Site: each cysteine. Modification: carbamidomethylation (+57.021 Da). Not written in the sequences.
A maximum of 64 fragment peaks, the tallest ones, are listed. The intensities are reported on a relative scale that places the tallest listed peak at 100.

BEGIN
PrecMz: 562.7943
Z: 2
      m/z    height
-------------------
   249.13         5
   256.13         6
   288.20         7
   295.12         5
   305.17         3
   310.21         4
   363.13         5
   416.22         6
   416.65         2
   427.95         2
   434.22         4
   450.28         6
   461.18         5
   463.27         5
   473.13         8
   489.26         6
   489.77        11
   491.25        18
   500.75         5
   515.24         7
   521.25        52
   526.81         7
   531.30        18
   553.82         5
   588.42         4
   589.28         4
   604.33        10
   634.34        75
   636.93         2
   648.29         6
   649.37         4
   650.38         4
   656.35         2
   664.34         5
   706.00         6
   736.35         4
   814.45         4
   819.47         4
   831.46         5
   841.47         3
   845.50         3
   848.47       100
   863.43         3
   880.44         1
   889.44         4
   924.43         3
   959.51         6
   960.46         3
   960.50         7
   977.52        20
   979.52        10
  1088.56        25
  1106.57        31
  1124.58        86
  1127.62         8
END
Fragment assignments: 434.22 = y4; 521.25 = y5 +S; 634.34 = y6 +I; 848.47 = y7 +K[hydroxyisobutyryl]; 977.52 = y8 +E; 489.26 = y8^2; 491.25 = b3 +FEK[hydroxyisobutyryl]; 604.33 = b4 +I; 959.51 = y8-H2O; 960.50 = y8-NH3; 889.44 = b7-H2O; 960.46 = b8-H2O; 249.13 = a2; 1124.58 = parent
Candidates, best first:
1) FEK[hydroxyisobutyryl]ISESAK | good
Calculated mass: 1123.5761 Da
Error: -1.8 ppm
Intensity explained: 61%
Backbone bonds with an ion: 5 of 8
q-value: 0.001
Protein: Sorting nexin-6 (Snx6, Q6P8X1)
Location: 351-359
Species: Mus musculus
Precursor neutral mass: 1123.574 Da

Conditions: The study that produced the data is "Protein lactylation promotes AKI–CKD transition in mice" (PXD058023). The specimen is from Mus musculus. Experimental condition: material: kidney. The peptides come from proteins digested with trypsin. For these measurements the instrument was timsTOF Pro. The peak lists were processed by MaxQuant, which moves fragments of known charge to their 1+ m/z.